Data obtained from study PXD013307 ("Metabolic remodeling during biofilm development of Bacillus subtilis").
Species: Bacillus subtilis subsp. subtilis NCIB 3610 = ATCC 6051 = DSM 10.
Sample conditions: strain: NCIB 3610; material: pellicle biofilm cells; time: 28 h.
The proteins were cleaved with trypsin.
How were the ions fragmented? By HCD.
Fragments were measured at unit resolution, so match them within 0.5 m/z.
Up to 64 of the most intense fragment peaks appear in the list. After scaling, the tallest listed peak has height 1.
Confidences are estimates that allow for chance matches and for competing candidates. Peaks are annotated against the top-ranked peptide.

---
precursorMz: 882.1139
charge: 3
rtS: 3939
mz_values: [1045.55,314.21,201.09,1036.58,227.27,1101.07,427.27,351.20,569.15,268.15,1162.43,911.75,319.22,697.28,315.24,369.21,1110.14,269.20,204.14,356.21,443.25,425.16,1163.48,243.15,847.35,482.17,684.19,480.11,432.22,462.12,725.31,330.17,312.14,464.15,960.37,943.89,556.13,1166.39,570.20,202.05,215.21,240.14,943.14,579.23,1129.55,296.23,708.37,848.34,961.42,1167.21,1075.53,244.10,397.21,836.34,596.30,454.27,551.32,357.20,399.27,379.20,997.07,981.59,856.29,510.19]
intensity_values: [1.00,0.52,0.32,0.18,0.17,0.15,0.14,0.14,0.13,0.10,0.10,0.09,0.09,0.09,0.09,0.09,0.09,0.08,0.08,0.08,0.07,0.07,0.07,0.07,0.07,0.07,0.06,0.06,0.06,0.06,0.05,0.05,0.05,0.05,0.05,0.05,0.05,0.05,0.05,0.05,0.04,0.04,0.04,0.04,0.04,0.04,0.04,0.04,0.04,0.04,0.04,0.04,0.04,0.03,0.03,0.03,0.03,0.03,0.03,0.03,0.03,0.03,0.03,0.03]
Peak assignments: y2 204.14; y3 319.22; y4 432.22; y5 569.15; y7 847.35; y8 960.37; y9 1075.53; y10 1162.43; y16^2+ 911.75; b2 201.09; b3 314.21; b4 427.27; y5-H2O 551.32; b3-H2O 296.23; a4 399.27; y19^3+ or b13-H2O^2+ 697.28; y5 isotope 570.20; y7 isotope 848.34; y8 isotope 961.42
Rank 1: SIIIEPGITLNEMASDIYN(+0.98)HIDGK, probability 0.98
Modified residues: deamidation on N19 | Calculated monoisotopic mass: 2643.3102 Da | Matched intensity: 35% | Bonds covered: 12 of 23 | From protein: Uncharacterized protein YxbA (yxbA, P46325) | Location: 22-45 | Observed mass: 2643.320 Da | Stretches of unproven order: S1-I2, E5-I8, T9-A14, Y18-N19, G23-K24